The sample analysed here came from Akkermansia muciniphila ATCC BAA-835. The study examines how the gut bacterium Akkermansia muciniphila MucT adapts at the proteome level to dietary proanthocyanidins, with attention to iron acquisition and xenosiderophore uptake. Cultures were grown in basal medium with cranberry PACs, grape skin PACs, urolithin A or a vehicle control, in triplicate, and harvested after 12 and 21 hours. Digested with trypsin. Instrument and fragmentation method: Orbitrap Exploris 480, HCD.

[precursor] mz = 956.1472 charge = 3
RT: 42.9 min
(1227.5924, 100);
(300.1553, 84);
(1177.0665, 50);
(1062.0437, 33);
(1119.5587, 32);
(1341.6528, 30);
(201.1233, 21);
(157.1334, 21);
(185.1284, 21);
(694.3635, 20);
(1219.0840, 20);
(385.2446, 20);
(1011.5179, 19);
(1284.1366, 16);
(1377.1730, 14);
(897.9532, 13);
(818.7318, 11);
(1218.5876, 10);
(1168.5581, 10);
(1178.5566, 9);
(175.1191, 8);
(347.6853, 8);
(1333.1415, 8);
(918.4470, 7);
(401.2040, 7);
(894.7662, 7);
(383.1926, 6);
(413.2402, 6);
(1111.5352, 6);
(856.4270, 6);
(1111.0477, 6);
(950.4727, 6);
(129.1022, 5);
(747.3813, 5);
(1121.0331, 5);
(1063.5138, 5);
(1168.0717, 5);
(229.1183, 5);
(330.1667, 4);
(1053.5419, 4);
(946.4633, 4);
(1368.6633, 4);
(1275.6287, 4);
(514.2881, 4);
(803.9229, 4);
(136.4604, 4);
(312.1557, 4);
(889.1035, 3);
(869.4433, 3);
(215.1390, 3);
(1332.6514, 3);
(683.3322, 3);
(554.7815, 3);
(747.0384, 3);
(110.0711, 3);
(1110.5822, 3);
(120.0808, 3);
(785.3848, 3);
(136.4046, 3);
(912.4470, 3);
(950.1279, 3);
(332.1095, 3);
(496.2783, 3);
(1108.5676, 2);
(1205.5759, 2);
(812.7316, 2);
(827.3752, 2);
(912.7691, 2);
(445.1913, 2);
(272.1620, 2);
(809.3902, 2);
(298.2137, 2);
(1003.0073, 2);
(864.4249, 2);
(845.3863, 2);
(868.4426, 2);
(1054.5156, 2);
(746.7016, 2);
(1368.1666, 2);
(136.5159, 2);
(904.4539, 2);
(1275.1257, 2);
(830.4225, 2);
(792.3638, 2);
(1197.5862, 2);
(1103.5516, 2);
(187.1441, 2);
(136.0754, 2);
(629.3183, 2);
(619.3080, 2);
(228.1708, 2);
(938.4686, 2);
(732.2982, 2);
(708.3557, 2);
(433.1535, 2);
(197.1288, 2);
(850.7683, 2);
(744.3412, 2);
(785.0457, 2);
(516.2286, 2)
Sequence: IADITDDTLNGMIKQEWLDSFRER
Certainty: 0.90
Formula: C124H196N34O42S
Theoretical neutral mass: 2865.3967 Da
Precursor error: +8.0 ppm
Backbone bonds with an ion: 18 of 23
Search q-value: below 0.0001
Protein match: Pyruvate flavodoxin/ferredoxin oxidoreductase domain protein (Amuc_0799, B2UQ98)
Position in protein: 187-210
Taxon: Akkermansia muciniphila
Observed mass: 2865.420 Da
Marked peaks: imm(F) = 120.08; a2 = 157.13; y1 = 175.12; b2 = 185.13; internal IT-CO = 187.14; internal IT-H2O = 197.13; internal DI-CO = 201.12; internal IT = 215.14; internal DI = 229.12; a3 = 272.16; b3 = 300.16; internal DIT-H2O = 312.16; internal DIT = 330.17; internal TDD = 332.11; y5++ = 347.69; a4 = 385.24; internal ADIT = 401.20; b4 = 413.24; internal DITD = 445.19; b5-H2O = 496.28; b5 = 514.29; y8++ = 554.78; y9++ = 619.31; b6 = 629.32; y10++ = 683.33; y5 = 694.36; b7 = 744.34; y11++ = 747.38; y6-NH3 = 792.36; y12++ = 803.92; y6 = 809.39; b8-H2O = 827.38; b8 = 845.39; y21+++ = 856.43; y13++ = 869.44; y22+++ = 894.77; y14++ = 897.95; y7-H2O = 904.45; y23+++ = 918.45; y15-NH3++ = 946.46; precursor-H2O+++ = 950.13; precursor-NH3+++ = 950.47; y16-NH3++ = 1003.01; y16++ = 1011.52; b10-H2O = 1054.52; y17++ = 1062.04; y8 = 1108.57; y18-NH3++ = 1111.05; b11-H2O = 1111.54; y18++ = 1119.56; y19-H2O++ = 1168.07; y19-NH3++ = 1168.56; y19++ = 1177.07; y20-H2O++ = 1218.59; y20-NH3++ = 1219.08; y20++ = 1227.59; y21-H2O++ = 1275.13; y21-NH3++ = 1275.63; y21++ = 1284.14; y22-H2O++ = 1332.65; y22-NH3++ = 1333.14; y22++ = 1341.65; y23-H2O++ = 1368.17; y23-NH3++ = 1368.66; y23++ = 1377.17